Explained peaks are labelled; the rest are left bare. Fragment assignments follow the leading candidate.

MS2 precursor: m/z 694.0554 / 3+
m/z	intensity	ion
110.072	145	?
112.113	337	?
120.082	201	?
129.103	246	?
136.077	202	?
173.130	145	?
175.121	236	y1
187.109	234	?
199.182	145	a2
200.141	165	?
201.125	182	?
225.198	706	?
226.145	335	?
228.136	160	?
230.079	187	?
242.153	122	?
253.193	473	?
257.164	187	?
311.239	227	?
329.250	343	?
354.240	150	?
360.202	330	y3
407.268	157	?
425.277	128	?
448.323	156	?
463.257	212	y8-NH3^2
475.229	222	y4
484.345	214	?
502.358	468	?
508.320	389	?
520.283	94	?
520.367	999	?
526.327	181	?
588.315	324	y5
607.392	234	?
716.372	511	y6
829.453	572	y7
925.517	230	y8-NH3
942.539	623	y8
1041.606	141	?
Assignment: IISATLENAQPILQIDNAR (prob. 0.90)
Modifications: none
Molecular formula: C90H154N26O30
Explained intensity: 30%
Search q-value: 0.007
From protein: Keratin 16 (KRT16, G1T4R6)
Observed mass: 2079.144 Da

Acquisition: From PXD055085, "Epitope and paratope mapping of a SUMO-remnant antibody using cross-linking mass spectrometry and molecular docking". This sample is of Oryctolagus sp. 'Rabbit_OD' origin. Sample conditions: material: purified SUMO-remnant antibody; treatment: cross-linked with NQTGG peptide (DSS). Enzymatic digestion was performed using trypsin.